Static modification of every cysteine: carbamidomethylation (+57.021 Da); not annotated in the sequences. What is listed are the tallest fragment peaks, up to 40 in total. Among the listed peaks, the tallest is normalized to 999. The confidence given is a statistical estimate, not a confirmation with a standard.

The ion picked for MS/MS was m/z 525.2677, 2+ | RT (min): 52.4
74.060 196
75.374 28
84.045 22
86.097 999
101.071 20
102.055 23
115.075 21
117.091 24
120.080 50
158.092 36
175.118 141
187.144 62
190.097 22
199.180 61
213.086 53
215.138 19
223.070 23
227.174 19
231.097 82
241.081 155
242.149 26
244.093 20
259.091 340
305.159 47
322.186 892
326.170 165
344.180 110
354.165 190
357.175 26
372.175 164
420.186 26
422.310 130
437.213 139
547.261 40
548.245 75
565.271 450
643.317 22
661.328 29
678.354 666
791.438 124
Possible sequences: {"(fo)-ETLLQDFR": "75%", "ET(fo)LLQDFR": "15%"}
From protein: Protein AMBP (AMBP, P02760); Location: 159-166; Precursor neutral mass: 1048.521 Da
Labelled peaks, taking the likeliest candidate: {"immonium L/I": 86.097, "y2": 322.186, "y5": 678.354, "y4": 565.271, "b2": 259.091, "immonium T": 74.060, "b3-H2O": 354.165, "b3": 372.175, "b2-H2O": 241.081, "y1": 175.118, "y3": 437.213, "y6": 791.438, "a3": 344.180, "a2": 231.097, "y4-NH3": 548.245, "internal-TL-CO": 187.144, "internal-LL-CO": 199.180, "immonium F": 120.080, "y2-NH3": 305.159, "y4-H2O": 547.261, "y1-NH3": 158.092, "y5-NH3": 661.328, "internal-LQ": 242.149, "internal-LQD": 357.175, "y3-NH3": 420.186, "immonium E": 102.055, "immonium E-H2O": 84.045, "internal-QD": 244.093, "immonium Q": 101.071, "internal-LL": 227.174, "internal-TL": 215.138}

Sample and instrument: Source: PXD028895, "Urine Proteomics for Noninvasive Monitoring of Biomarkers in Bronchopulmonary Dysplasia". The sample under study is from Homo sapiens. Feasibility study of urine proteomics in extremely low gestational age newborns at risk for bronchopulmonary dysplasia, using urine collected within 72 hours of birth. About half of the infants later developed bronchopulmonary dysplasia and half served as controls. Protease used: trypsin. Instrument used: Q Exactive. Fragmentation used: HCD.